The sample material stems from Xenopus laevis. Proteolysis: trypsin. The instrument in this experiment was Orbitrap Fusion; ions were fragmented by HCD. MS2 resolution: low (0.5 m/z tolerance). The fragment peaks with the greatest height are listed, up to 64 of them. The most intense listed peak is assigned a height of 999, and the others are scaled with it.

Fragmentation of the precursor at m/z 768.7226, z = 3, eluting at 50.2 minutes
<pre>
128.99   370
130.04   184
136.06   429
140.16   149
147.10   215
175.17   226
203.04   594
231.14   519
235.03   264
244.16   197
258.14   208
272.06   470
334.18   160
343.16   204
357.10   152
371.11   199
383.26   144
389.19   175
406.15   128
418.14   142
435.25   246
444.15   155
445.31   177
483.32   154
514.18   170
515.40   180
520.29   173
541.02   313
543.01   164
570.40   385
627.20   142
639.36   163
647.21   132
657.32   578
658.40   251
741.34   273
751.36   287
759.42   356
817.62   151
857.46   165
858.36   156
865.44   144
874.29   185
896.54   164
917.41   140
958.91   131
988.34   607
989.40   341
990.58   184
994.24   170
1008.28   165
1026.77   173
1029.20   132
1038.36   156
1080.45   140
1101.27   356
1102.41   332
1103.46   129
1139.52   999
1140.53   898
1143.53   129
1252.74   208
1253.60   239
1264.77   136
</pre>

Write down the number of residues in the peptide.
A total of 21 residues.

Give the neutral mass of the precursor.
2303.146 Da = 3 × (m/z − 1.00728).

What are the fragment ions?
147.10 = y1, 657.32 = y6, 1139.52 = y10, 570.40 = y10^2, 1252.74 = y11, 627.20 = y11^2, 857.46 = y15^2, 958.91 = y17^2, 994.24 = y18^2, 231.14 = b2, 389.19 = b4, 520.29 = b5, 258.14 = y2-NH3, 371.11 = b4-H2O, 751.36 = b14-H2O^2, 203.04 = a2, 639.36 = y6-H2O or y17^3, 658.40 = y6+i, 1140.53 = y10+i

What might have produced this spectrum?
TESAMAQSFVIPEQKPGIDQK [0.99]

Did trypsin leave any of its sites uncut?
There are none.

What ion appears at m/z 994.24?
The peak at m/z 994.24 comes from y18^2, that is, the last 18 residues (AMAQSFVIPEQKPGIDQK), charge 2+.

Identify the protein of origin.
Reticulon (rtn4.L, Q6JRV8), residues 652 to 672; the same sequence is also encoded elsewhere (other genes: 2).

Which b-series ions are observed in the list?
b2, b4 and b5.